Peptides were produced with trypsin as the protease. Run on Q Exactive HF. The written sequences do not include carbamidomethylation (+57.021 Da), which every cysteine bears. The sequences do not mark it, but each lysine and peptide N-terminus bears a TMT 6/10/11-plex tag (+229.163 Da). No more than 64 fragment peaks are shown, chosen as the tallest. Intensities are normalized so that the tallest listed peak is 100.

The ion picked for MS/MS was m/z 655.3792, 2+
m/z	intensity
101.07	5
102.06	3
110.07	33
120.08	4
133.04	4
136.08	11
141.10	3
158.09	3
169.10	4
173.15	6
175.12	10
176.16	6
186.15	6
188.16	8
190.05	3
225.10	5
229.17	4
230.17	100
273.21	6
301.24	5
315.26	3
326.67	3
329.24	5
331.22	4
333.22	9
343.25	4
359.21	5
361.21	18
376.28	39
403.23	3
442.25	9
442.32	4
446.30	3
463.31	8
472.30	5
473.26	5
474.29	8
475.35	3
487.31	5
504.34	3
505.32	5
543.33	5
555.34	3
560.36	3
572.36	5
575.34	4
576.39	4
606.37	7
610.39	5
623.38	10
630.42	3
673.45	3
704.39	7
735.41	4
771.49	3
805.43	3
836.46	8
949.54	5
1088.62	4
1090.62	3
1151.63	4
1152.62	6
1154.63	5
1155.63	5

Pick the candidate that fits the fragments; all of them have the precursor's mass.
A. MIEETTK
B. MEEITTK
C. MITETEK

C
Counting the matched b and y ions gives 5 for A, 3 for B and 11 for C.

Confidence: 0.99
Peak assignments: 230.17 [whole tag] | 376.28 [y1] | 361.21 [b1] | 333.22 [a1] | 836.46 [y5] | 474.29 [b2] | 606.37 [y3] | 704.39 [b4] | 949.54 [y6] | 505.32 [y2] | 487.31 [y2-H2O] | 575.34 [b3] | 735.41 [y4] | 102.06 [imm. E] | 805.43 [b5] | 446.30 [a2]